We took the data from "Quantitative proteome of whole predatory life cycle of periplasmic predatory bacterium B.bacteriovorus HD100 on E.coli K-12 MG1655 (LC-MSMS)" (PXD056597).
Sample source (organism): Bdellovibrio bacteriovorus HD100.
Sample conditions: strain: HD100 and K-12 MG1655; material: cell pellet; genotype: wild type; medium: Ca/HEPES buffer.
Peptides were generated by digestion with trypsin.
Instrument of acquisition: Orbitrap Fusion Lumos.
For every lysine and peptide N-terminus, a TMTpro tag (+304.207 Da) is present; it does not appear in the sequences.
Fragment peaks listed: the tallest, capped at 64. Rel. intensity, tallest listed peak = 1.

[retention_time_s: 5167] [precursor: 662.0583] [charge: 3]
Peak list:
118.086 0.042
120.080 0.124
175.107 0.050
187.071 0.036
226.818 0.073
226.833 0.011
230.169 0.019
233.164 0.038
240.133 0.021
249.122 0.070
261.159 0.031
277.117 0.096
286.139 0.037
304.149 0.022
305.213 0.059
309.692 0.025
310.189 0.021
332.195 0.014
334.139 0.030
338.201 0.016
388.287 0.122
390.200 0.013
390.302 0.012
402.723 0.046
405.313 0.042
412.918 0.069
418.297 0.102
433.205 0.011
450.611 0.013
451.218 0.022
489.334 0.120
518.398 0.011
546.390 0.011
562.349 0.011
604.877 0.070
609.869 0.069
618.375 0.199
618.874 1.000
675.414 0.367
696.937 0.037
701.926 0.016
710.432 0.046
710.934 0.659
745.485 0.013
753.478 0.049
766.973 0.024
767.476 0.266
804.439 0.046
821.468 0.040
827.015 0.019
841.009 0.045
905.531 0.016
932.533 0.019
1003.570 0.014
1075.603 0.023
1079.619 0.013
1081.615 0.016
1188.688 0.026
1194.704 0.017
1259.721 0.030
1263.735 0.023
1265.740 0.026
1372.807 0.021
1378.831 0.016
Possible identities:
* LAEGEKIALFEGV (confident)
Chemical formula: C79[13C]14H152N16[15N]4O26; Calculated monoisotopic mass: 1983.1538 Da; Mass error: -0.4 ppm; Cleavages seen: 11 of 12; From protein: Large ribosomal subunit protein uL23 (rplW, Q6MJ16); Taxon: Bdellovibrio bacteriovorus; Observed mass: 1983.153 Da; Residues the ladder does not order: G4-E5
Ion assignments: 118.09 (y1), 120.08 (immonium F), 175.11 (y2), 187.07 (EG internal), 233.16 (LF-CO internal), 249.12 (FE-CO internal), 261.16 (LF internal), 277.12 (FE internal), 286.14 (y3-H2O), 304.15 (y3), 305.21 (tag ion), 332.20 (ALF internal), 334.14 (FEG internal), 390.20 (LFE internal), 390.30 (a1), 418.30 (b1), 433.21 (y4-H2O), 451.22 (y4), 489.33 (b2), 518.40 (KI-CO internal), 546.39 (KI internal), 562.35 (EK internal), 609.87 (b6-H2O++), 618.38 (b3), 618.87 (b6++), 675.41 (b7++), 701.93 (b8-H2O++), 710.93 (b8++), 767.48 (b9++), 804.44 (b5), 841.01 (b10++), 905.53 (b11++)